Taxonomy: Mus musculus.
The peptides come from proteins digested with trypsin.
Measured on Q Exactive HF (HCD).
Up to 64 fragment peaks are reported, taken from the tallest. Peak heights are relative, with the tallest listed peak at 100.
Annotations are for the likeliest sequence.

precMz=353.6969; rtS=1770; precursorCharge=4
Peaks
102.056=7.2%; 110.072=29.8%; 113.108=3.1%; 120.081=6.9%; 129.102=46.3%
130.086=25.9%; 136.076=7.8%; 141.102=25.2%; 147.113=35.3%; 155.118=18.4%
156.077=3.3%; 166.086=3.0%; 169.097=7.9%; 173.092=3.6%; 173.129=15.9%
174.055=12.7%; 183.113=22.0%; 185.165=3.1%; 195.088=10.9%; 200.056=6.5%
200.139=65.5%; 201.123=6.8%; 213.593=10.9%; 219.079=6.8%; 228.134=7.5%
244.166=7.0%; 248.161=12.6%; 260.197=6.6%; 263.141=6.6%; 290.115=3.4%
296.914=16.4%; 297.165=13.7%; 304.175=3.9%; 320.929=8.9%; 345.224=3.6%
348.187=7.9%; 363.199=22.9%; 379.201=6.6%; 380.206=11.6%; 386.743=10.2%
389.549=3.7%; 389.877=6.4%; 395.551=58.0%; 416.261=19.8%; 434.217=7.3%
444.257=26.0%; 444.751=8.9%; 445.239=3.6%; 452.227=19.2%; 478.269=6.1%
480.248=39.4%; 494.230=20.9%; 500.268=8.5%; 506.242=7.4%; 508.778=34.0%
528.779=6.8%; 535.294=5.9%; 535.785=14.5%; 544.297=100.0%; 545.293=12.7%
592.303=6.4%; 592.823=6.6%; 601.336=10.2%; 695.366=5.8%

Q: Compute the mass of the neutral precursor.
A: 1410.758 Da, calculated as (m/z − 1.00728) × 4.

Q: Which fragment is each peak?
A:
ion	m/z
y1+	147.113
y6++	386.743
y7++	444.257
y8++	508.778
y9++	544.297
y9+++	363.199
y10++	592.823
y10+++	395.551
y10++++	296.914
b2+	228.134
b8++	434.217
y1-H2O+	129.102
y1-NH3+	130.086
y8-NH3++	500.268
y9-H2O++	535.294
y9-NH3++	535.785
b4-NH3+	379.201
a2+	200.139
int(PA-CO)	141.102
int(PA)	169.097
Imm-E	102.056
y10++++ 13C	297.165

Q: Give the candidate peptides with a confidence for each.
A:
1) NLPAEDRALREK [99%]